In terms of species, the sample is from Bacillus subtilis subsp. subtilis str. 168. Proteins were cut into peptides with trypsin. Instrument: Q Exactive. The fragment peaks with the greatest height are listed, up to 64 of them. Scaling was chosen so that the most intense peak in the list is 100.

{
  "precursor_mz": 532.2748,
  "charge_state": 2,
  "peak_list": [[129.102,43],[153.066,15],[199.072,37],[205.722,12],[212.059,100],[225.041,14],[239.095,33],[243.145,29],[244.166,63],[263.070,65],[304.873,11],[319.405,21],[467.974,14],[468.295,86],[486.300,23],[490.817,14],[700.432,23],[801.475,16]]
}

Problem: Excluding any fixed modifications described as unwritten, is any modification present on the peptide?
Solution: Yes. Modification entry: oxidation on M1.

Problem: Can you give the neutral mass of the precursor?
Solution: With 1.00728 as the proton mass, (m/z − 1.00728) × 2 = 1062.535 Da.

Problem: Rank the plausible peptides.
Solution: M(ox)DTTINKPK
Assignment confidence: 0.99
Close rivals: -

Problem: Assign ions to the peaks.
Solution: 244.17 (y2), 486.30 (y4), 700.43 (y6), 801.48 (y7), 263.07 (b2), 129.10 (y1-H2O), 199.07 (b2-CH4SO)